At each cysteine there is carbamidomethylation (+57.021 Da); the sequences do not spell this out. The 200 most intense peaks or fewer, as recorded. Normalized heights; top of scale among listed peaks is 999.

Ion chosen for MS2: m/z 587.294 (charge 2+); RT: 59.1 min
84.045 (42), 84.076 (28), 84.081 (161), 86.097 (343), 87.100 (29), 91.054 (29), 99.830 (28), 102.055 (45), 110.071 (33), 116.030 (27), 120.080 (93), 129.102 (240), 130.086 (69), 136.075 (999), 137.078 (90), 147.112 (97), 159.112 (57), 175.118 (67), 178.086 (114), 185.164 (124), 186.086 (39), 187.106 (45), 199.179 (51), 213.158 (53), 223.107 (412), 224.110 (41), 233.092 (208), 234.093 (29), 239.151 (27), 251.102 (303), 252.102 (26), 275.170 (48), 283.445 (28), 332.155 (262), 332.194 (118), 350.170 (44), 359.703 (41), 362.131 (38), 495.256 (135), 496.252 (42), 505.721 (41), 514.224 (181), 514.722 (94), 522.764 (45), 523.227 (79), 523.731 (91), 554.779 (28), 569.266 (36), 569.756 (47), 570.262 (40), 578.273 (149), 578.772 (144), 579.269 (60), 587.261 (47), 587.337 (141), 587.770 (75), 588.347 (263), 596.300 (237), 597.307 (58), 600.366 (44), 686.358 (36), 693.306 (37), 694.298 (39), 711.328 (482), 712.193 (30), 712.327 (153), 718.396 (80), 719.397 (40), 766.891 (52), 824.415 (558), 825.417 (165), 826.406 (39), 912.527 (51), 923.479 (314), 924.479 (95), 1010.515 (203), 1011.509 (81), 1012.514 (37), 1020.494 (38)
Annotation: 147.112 y1 +K, 275.170 y2 +Q, 332.194 y3 +G, 495.256 y4 +Y, 596.300 y5 +T, 711.328 y6 +D, 824.415 y7 +I, 923.479 y8 +V, 1010.515 y9 +S, 251.102 b2 +YS, 350.170 b3 +V, 578.273 b5 +ID, 129.102 y1-18, 130.086 y1-17, 693.306 y6-18, 694.298 y6-17, 233.092 b2-18, 332.155 b3-18, 223.107 a2, 159.112 int SV-28, 185.164 int VI-28, 186.086 int GQ, 187.106 int SV, 213.158 int VI, 84.045 imm(Q-17), 84.081 imm(K-17), 86.097 imm(L/I), 136.075 imm(Y), 87.100 imm(L/I) 13C, 137.078 imm(Y) 13C, 224.110 a2 13C, 234.093 b2-18 13C, 597.307 y5 13C, 712.327 y6 13C, 825.417 y7 13C, 924.479 y8 13C
Proposed peptide: YSVIDTYGQK
How sure: 99%
Mods: none; Monoisotopic mass: 1172.5714 Da; Cleavages seen: 9 of 9; Source protein: Band 7 domain-containing protein (BATR1942_06930, A0ABM5LX77); Location: 144-153; Organism: Bacillus atrophaeus; Observed mass: 1172.573 Da; Order not fixed by the main ion series: none

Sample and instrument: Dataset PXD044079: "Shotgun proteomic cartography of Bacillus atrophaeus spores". Taxon: Bacillus atrophaeus ATCC 9372. Shotgun proteomics was used to catalogue the proteome of Bacillus atrophaeus spores, a biological indicator used to test decontamination procedures. Four spore protein samples were analysed. Experimental condition: strain: ATCC 9372; material: spores; extract: SDS-PAGE single band, trypsin digest. Proteins were subjected to digestion with trypsin. Analysis was carried out on Q Exactive HF.